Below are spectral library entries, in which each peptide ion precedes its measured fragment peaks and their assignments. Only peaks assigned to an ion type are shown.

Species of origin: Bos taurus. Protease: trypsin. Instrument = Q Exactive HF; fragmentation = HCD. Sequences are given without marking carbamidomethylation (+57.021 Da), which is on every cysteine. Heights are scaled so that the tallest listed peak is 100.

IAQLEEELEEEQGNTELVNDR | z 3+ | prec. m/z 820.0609
    175.119 [46] = y1
    185.128 [22] = b2
    313.187 [60] = b3
    404.189 [60] = y3
    503.256 [66] = y4
    616.338 [70] = y5
    684.365 [19] = b6
    745.385 [59] = y6
    813.395 [42] = b7
    846.429 [50] = y7
    926.486 [19] = b8
    960.479 [30] = y8
    1000.465 [36] = y9-NH3
    1017.493 [100] = y9
    1128.535 [23] = y10-NH3
    1145.549 [29] = y10
Assignment confidence: near certain